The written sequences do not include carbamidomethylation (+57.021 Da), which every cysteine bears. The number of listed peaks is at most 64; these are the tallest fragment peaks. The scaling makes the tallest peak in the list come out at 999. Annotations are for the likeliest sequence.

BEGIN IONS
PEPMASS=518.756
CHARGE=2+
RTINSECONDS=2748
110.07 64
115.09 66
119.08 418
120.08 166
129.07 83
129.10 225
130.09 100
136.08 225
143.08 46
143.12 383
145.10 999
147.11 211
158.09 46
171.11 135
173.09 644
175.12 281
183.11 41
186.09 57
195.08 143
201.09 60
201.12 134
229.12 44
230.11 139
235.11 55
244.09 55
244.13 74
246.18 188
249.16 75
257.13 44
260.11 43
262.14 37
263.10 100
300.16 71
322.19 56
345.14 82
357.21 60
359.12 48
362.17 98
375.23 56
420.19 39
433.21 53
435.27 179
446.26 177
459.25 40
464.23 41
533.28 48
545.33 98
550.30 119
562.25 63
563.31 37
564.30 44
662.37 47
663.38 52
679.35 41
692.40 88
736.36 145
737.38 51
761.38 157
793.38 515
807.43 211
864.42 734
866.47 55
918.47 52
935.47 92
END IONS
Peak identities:
a(2) 145.10
y(8) 864.42
b(2) 173.09
y(7) 793.38
y(1) 175.12
y(3) 435.27
Imm-F 120.08
y(6) 736.36
y(4) 550.30
y(9) 935.47
int AG 129.07
b(3) 244.13
int AA-CO 115.09
int AGG 186.09
y(2) 322.19
int GGE 244.09
y(4)-NH3 533.28
int AA 143.08
y(1)-NH3 158.09
int AAGG 257.13
y(5) 679.35
Proposed peptide: TAAGGEDLFR
Posterior probability: 0.99
Mods: none
Matched intensity: 50%
Cleavages seen: 9 of 9
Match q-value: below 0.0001
From protein: Pseudouridine synthase (Rmet_2034, Q1LLR3)
Species: Cupriavidus metallidurans
Observed mass: 1035.497 Da
Order not fixed by the main ion series: none
Further peaks fit a co-eluting peptide: TQDFVAEVK [z=2] - y(1) 147.11, b(2) 230.11, y(2) 246.18, b(3) 345.14, y(3) 375.23, y(4) 446.26, y(5) 545.33, y(6) 692.40, y(7) 807.43

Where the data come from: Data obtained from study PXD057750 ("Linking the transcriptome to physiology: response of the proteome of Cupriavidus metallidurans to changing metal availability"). The biological material was derived from Cupriavidus metallidurans CH34. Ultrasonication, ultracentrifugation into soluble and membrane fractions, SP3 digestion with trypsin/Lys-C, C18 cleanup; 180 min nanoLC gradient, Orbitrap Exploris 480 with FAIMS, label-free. Sample conditions: medium: Tris-buffered mineral salt medium with sodium gluconate. The digestion used trypsin. Measured on Orbitrap Exploris 480 (HCD).